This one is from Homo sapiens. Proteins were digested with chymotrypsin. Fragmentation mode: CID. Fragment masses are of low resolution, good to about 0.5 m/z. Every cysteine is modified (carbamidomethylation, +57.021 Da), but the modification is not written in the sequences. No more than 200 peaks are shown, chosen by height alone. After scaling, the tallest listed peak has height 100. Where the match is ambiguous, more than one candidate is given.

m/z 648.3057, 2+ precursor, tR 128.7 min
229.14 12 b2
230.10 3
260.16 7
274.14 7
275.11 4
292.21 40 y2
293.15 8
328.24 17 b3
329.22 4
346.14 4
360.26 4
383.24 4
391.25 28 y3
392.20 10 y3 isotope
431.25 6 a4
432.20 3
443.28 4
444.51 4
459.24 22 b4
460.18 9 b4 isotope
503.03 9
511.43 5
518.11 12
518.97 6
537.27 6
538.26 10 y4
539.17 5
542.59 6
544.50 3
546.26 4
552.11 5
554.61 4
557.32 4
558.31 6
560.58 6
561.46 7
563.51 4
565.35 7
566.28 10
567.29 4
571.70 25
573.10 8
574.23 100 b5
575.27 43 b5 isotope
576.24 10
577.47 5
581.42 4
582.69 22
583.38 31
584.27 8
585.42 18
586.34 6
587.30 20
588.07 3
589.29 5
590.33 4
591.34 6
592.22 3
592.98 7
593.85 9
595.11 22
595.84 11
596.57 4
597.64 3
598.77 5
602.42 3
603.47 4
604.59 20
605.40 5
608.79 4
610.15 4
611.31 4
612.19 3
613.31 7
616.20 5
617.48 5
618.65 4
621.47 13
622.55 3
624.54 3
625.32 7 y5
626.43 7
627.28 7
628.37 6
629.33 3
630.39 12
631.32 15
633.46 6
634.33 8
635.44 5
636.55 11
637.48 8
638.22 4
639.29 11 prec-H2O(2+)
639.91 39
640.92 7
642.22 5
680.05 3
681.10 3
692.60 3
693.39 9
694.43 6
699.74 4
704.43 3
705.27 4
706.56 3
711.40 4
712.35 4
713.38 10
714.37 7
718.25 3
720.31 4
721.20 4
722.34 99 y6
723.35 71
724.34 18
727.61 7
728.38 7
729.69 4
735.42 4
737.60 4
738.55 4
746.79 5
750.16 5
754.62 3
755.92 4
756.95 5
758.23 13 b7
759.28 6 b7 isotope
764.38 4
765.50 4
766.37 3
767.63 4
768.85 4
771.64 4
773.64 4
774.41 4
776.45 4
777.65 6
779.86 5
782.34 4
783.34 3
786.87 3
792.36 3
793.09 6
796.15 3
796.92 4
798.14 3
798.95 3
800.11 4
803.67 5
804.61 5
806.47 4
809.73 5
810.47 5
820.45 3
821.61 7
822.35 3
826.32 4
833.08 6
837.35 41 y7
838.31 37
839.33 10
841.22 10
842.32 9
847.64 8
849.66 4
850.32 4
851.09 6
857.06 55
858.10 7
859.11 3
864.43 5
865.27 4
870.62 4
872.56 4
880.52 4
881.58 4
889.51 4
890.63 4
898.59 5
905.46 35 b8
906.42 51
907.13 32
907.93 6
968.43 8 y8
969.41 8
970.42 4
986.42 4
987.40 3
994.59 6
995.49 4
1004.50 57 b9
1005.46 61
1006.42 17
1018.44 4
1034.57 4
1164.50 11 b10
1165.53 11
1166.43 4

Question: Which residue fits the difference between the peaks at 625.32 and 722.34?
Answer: Here the gap is 97.02, a match for proline (P) with its residue mass of 97.05.

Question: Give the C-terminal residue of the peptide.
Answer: It is leucine or isoleucine (L/I).

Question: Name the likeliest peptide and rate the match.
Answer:
1. VEVMDPSFVCL - firm, 99%

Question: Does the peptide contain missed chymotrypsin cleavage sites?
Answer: Missed after F8; count 1.

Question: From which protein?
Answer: Prosaposin (PSAP, P07602), residues 467 to 477.

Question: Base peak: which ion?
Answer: The signal at m/z 574.23 corresponds to b5, namely the first 5 residues (VEVMD), charge 1+.

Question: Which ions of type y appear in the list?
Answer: y2, y3, y4, y5, y6, y7 and y8.